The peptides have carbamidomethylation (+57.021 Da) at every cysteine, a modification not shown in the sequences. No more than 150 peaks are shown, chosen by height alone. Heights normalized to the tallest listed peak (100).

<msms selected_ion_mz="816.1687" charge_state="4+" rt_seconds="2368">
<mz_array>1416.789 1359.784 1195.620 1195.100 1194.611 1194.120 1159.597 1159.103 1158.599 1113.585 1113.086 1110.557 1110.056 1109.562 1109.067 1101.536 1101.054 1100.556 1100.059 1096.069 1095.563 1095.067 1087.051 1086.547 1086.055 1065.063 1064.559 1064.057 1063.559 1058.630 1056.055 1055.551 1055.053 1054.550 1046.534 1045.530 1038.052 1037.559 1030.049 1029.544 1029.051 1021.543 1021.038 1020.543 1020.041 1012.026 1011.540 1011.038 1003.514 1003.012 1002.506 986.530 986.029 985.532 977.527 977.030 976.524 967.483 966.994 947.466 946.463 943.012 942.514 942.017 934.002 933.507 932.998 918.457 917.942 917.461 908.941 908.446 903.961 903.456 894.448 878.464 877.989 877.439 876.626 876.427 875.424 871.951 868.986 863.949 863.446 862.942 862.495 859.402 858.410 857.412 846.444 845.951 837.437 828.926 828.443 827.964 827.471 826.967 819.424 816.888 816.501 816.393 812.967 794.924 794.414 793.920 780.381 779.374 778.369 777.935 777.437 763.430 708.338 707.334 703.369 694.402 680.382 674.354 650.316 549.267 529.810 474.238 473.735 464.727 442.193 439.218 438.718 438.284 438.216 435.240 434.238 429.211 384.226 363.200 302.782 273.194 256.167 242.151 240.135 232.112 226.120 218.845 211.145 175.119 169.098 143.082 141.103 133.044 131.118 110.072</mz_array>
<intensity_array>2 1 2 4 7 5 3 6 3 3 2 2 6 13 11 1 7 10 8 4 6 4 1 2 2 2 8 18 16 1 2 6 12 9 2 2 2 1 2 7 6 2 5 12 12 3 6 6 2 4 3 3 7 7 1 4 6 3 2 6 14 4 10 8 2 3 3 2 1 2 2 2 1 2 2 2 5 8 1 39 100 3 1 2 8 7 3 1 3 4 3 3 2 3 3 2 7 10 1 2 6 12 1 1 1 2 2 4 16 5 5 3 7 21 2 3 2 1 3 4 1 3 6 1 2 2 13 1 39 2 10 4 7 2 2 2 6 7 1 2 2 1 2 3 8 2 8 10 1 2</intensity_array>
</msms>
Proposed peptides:
1. AALQPGRPAPVTVTGHVTESSCVAPAGTDATSR 99%
Intensity explained: 70% | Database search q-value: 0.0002 | Measured neutral mass: 3260.646 Da
Peak annotations: 175.119 y1, 363.200 y3, 434.238 y4, 549.267 y5, 650.316 y6, 707.334 y7, 778.369 y8, 875.424 y9, 438.216 y9^2+, 946.463 y10, 473.735 y10^2+, 1045.530 y11, 143.082 b2, 256.167 b3, 384.226 b4, 694.402 b7, 862.495 b9, 529.810 b11^2+, 1359.784 b14, 1416.789 b15, 777.437 b16^2+, 826.967 b17^2+, 942.017 b19^2+, 985.532 b20^2+, 1029.051 b21^2+, 1109.067 b22^2+, 1158.599 b23^2+, 1194.120 b24^2+, 857.412 y9-H2O, 429.211 y9-H2O^2+, 464.727 y10-H2O^2+, 942.514 b10-NH3, 868.986 b18-NH3^2+, 932.998 b19-H2O^2+, 976.524 b20-H2O^2+, 1020.041 b21-H2O^2+, 1100.059 b22-H2O^2+, 141.103 internal PA-CO, 169.098 internal PA, 226.120 internal QP, 240.135 internal APA, 242.151 internal LQ, 442.193 internal PAGTD, 110.072 Imm-H, 133.044 Imm-C(cam), 435.240 y4 isotope, 438.718 y9^2+ isotope, 439.218 y9^2+ 2nd isotope, 474.238 y10^2+ isotope, 708.338 y7 isotope, 777.935 b16^2+ isotope, 779.374 y8 isotope, 780.381 y8 2nd isotope, 827.471 b17^2+ isotope, 858.410 y9-H2O isotope, 876.427 y9 isotope, 933.507 b19-H2O^2+ isotope, 934.002 b19-H2O^2+ 2nd isotope, 947.466 y10 isotope, 977.030 b20-H2O^2+ isotope, 977.527 b20-H2O^2+ 2nd isotope, 986.029 b20^2+ isotope, 986.530 b20^2+ 2nd isotope, 1020.543 b21-H2O^2+ isotope, 1021.038 b21-H2O^2+ 2nd isotope, 1021.543 b21-H2O^2+ 3rd isotope, 1029.544 b21^2+ isotope, 1030.049 b21^2+ 2nd isotope, 1046.534 y11 isotope, 1100.556 b22-H2O^2+ isotope, 1101.054 b22-H2O^2+ 2nd isotope, 1109.562 b22^2+ isotope, 1110.056 b22^2+ 2nd isotope, 1110.557 b22^2+ 3rd isotope, 1159.103 b23^2+ isotope, 1159.597 b23^2+ 2nd isotope, 1194.611 b24^2+ isotope

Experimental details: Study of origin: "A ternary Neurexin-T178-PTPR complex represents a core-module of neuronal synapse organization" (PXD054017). Species listed for the study: Mus musculus and Rattus norvegicus. The protein sample was treated with trypsin for digestion. Ions fragmented via HCD.